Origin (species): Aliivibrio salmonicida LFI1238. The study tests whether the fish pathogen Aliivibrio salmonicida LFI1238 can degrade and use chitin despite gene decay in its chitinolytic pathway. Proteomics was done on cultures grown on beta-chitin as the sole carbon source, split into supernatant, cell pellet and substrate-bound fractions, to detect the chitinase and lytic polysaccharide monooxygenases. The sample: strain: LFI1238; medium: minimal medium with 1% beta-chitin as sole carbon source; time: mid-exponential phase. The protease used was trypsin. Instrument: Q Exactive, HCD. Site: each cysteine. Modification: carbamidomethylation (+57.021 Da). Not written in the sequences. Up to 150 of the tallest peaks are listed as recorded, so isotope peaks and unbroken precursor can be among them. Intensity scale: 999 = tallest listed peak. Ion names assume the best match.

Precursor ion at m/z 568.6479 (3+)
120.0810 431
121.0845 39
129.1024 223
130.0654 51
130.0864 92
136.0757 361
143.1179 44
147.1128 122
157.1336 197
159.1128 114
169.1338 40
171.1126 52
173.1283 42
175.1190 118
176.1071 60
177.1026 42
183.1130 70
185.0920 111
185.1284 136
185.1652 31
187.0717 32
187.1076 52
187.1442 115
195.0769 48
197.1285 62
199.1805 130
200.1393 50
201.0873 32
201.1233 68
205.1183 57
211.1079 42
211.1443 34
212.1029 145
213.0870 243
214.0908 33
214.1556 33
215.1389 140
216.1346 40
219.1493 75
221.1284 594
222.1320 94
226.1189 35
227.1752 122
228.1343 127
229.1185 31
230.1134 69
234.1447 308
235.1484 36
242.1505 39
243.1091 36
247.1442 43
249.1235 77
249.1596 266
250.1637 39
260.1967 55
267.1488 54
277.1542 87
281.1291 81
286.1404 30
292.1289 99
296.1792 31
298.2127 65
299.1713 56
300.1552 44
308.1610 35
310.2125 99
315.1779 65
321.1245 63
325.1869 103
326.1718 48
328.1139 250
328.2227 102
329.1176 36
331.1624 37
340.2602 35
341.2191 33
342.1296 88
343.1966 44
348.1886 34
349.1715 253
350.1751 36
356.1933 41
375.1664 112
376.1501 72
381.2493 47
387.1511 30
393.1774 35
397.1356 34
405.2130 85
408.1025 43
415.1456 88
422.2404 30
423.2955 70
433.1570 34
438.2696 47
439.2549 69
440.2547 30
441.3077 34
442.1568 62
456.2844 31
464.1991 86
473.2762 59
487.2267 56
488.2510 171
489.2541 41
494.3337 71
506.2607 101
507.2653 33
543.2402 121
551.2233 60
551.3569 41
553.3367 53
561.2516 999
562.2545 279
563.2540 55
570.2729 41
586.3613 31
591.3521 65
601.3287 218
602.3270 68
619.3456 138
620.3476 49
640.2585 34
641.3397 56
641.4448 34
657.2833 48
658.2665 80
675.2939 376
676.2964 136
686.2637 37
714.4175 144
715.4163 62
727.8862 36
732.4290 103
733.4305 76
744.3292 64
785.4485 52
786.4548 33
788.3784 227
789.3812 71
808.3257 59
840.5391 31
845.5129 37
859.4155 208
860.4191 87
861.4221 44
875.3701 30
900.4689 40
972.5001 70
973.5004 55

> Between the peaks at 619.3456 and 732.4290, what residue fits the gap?
The separation is 113.0834, consistent with leucine or isoleucine (L/I) at residue mass 113.0841.

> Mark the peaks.
561.2516 (y5), 675.2939 (y6), 136.0757 (imm. Y), 234.1447 (y2), 562.2545 (y5 M+1), 249.1596 (a2), 349.1715 (y3), 328.1139 (PDD internal), 213.0870 (PD internal), 788.3784 (y7), 129.1024 (y1-H2O), 601.3287 (b5-H2O), 859.4155 (y8), 157.1336 (LA-CO internal), 488.2510 (b4-H2O), 212.1029 (NP internal), 714.4175 (b6-H2O), 215.1389 (TI internal), 619.3456 (b5), 676.2964 (y6 M+1), 185.1284 (LA internal), 199.1805 (IL-CO internal), 228.1343 (LN internal), 227.1752 (IL internal), 147.1128 (y1), 543.2402 (y5-H2O), 187.1442 (TI-CO internal), 375.1664 (YQT-H2O internal), 185.0920 (PD-CO internal), 325.1869 (LNP internal), 732.4290 (b6), 328.2227 (TIL internal), 506.2607 (b4), 310.2125 (TIL-H2O internal), 292.1289 (YQ internal), 130.0864 (y1-NH3), 415.1456 (PDDS internal), 860.4191 (y8 M+1), 277.1542 (b2), 464.1991 (y4), 405.2130 (b3), 281.1291 (y5++), 658.2665 (y6-NH3), 733.4305 (b6 M+1), 789.3812 (y7 M+1), 972.5001 (y9), 230.1134 (QT internal), 602.3270 (b5-H2O M+1), 298.2127 (LLA internal), 591.3521 (a5), 197.1285 (TI-H2O internal), 715.4163 (b6-H2O M+1), 442.1568 (NPDD internal), 299.1713 (ALN internal), 973.5004 (y9 M+1), 563.2540 (y5 M+2), 200.1393 (LN-CO internal), 620.3476 (b5 M+1), 657.2833 (y6-H2O), 343.1966 (QTI internal), 861.4221 (y8 M+2), 489.2541 (b4-H2O M+1), 216.1346 (y2-H2O), 250.1637 (a2 M+1), 331.1624 (y3-H2O), 845.5129 (b7), 329.1176 (PDD internal M+1), 350.1751 (y3 M+1), 235.1484 (y2 M+1), 393.1774 (YQT internal), 340.2602 (ILL internal), 441.3077 (TILL internal), 214.0908 (PD internal M+1), 507.2653 (b4 M+1), 456.2844 (QTIL internal)

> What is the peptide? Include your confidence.
LYQTILLALNPDDSK, probability 0.99

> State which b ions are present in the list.
b2, b3, b4, b5, b6 and b7.

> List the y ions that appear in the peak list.
y1, y2, y3, y4, y5, y6, y7, y8 and y9.

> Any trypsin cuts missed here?
No, none.

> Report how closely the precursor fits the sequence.
Since the calculated m/z is 568.6453, the error works out to +4.5 ppm.